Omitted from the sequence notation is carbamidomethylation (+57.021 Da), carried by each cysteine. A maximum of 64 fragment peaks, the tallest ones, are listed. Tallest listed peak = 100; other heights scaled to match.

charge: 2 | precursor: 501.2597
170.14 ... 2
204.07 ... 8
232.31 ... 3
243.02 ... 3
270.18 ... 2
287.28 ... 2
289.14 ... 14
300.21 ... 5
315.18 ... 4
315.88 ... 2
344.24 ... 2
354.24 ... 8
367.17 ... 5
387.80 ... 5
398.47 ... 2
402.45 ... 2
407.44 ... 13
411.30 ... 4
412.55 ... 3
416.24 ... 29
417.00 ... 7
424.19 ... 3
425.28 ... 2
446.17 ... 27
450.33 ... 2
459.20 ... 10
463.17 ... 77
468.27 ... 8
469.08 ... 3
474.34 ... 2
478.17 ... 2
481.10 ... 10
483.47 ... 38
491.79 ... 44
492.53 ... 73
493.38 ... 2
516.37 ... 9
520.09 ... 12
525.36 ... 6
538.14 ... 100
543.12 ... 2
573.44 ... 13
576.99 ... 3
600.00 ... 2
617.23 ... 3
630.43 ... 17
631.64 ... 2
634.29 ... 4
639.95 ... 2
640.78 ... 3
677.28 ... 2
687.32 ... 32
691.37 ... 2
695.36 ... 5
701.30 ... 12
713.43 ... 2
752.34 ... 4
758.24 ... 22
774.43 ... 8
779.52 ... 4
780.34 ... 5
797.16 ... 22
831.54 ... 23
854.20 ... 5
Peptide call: GLGSGGGGGLGGR
Certainty: 99%
Mods: none
Calculated mass: 1000.5050 Da
Mass error: -0.2 ppm
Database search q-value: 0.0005
Assigned peaks:
| m/z | ion |
|---|---|
| 232.31 | y(2) |
| 289.14 | y(3) |
| 459.20 | y(5) |
| 516.37 | y(6) |
| 573.44 | y(7) |
| 630.43 | y(8) |
| 687.32 | y(9) |
| 774.43 | y(10) |
| 387.80 | y(10)^2 |
| 831.54 | y(11) |
| 416.24 | y(11)^2 |
| 315.18 | b(4) |
| 713.43 | b(10) |
| 407.44 | y(11)-18^2 |
| 354.24 | b(5)-18 |
| 411.30 | b(6)-18 |
| 468.27 | b(7)-18 |
| 525.36 | b(8)-18 |
| 695.36 | b(10)-18 |
| 752.34 | b(11)-18 |
| 492.53 | precursor-18^2 |
| 469.08 | b(7)-18 13C |

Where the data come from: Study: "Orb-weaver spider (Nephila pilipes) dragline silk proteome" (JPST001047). The sample originates from Nephila pilipes. Experimental condition: material: dragline silk. Protein cleavage by trypsin. The instrument used was LTQ Orbitrap. The fragment scans are low resolution (about ±0.5 m/z).